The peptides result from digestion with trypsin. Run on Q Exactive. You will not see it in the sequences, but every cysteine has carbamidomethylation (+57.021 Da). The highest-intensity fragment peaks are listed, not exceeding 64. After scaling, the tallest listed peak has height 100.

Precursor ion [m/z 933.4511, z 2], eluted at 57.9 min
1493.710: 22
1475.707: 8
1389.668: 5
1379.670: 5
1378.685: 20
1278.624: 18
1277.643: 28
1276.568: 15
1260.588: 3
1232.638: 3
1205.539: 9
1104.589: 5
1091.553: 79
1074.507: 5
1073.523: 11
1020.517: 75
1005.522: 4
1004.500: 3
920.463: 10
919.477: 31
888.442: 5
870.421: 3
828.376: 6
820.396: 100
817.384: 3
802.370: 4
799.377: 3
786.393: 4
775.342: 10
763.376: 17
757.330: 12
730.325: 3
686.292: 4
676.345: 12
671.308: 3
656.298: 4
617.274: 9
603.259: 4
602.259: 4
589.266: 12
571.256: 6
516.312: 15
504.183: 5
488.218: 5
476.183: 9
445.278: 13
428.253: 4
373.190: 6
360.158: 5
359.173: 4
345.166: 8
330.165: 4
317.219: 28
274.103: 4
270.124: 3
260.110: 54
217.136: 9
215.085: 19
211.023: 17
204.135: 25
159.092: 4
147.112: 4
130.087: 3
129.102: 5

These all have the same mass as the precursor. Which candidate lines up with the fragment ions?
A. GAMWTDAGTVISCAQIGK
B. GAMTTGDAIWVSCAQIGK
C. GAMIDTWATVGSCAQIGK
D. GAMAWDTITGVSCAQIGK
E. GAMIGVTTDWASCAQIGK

Choose C, GAMIDTWATVGSCAQIGK. Count of matched b and y ions: 8 for A, 9 for B, 19 for C, 10 for D and 10 for E.

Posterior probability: 99%
Fragment matches:
m/z 147.112: y1
m/z 204.135: y2
m/z 317.219: y3
m/z 445.278: y4
m/z 516.312: y5
m/z 676.345: y6
m/z 763.376: y7
m/z 820.396: y8
m/z 919.477: y9
m/z 1020.517: y10
m/z 1091.553: y11
m/z 1277.643: y12
m/z 1378.685: y13
m/z 1493.710: y14
m/z 260.110: b3
m/z 373.190: b4
m/z 488.218: b5
m/z 589.266: b6
m/z 775.342: b7
m/z 129.102: y1-H2O
m/z 130.087: y1-NH3
m/z 428.253: y4-NH3
m/z 1260.588: y12-NH3
m/z 1475.707: y14-H2O
m/z 571.256: b6-H2O
m/z 757.330: b7-H2O
m/z 828.376: b8-H2O
m/z 330.165: int IDT
m/z 359.173: int TWA
m/z 360.158: int MID
m/z 159.092: immonium W